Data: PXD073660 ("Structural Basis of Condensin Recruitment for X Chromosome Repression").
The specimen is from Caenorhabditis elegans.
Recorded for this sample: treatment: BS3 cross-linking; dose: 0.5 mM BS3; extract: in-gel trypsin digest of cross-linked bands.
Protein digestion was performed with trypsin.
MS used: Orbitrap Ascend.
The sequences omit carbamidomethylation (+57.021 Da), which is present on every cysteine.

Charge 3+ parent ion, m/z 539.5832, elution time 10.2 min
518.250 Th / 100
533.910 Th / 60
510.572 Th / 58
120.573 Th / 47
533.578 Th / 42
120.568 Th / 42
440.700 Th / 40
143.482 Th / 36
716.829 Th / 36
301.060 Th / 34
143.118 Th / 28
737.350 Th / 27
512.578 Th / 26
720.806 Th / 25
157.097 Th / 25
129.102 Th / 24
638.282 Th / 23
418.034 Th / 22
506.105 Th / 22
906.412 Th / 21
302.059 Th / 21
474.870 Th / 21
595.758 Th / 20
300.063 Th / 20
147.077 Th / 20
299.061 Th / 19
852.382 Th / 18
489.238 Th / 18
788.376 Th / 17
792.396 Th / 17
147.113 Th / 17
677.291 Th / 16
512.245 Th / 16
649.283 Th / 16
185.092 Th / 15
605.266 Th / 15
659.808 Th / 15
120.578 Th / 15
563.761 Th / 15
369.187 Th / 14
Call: SPNKSNHDVNETM(+15.99)K
Match confidence: very high
Precursor error: +1.1 ppm; Matched intensity: 51%; Bonds covered: 8 of 13; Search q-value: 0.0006; Protein match: Condensin complex subunit dpy-26 (dpy-26, G5EGE9); Species: Caenorhabditis elegans
Annotated peaks: 147.113 is y1, 638.282 is y5, 737.350 is y6, 852.382 is y7, 595.758 is y10++, 659.808 is y11++, 716.829 is y12++, 510.572 is y13+++, 185.092 is b2, 440.700 is b8++, 129.102 is y1-H2O, 788.376 is y7-CH4SO, 563.761 is y10-CH4SO++, 157.097 is a2, 518.250 is precursor-CH4SO+++, 533.578 is precursor-H2O+++, 533.910 is precursor-NH3+++